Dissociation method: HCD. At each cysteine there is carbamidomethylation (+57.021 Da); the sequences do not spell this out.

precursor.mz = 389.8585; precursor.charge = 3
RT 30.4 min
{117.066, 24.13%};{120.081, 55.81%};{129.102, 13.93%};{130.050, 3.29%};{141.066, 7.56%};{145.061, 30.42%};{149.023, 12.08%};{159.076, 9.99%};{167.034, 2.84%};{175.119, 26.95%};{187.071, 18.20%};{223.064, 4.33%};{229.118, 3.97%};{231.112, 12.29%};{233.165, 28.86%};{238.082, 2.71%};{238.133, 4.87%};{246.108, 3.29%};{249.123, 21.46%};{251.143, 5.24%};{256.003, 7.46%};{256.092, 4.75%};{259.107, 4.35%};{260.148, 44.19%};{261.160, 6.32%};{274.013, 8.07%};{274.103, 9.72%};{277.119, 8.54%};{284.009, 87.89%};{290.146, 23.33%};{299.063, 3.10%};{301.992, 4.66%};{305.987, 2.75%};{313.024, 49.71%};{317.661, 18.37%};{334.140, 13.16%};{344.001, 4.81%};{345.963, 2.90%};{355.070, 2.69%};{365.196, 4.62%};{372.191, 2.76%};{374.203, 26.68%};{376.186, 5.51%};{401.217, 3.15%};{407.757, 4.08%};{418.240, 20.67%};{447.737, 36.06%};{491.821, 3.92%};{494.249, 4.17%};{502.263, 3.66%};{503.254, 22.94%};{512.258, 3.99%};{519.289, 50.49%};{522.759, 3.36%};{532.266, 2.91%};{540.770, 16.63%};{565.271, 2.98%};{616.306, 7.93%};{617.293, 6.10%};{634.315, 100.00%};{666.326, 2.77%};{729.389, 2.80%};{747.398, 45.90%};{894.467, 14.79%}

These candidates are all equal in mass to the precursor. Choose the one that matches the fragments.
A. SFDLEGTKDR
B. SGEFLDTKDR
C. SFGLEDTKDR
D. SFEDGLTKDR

Option B. The b and y ions that match come to 6 for A, 15 for B, 8 for C and 6 for D.

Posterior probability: 99%
Peaks accounted for:
634.315 → y5
120.081 → immonium F
519.289 → y4
747.398 → y6
260.148 → y4(2+)
447.737 → y7(2+)
145.061 → b2
233.165 → int. FL-CO
175.119 → y1
374.203 → y6(2+)
117.066 → a2
290.146 → y2
503.254 → y8-H2O(2+)
249.123 → int. EF-CO
418.240 → y3
317.661 → y5(2+)
187.071 → int. GE
540.770 → y9(2+)
894.467 → y7
334.140 → int. GEF
159.076 → int. GE-CO
274.103 → b3
277.119 → int. EF
616.306 → y5-H2O
261.160 → int. FL
617.293 → y5-NH3
376.186 → int. FLD
251.143 → y4-H2O(2+)
256.092 → b3-H2O
365.196 → y6-H2O(2+)
259.107 → int. EF-H2O
512.258 → y8(2+)
229.118 → int. LD
502.263 → y4-NH3
246.108 → a3
401.217 → y3-NH3
729.389 → y6-H2O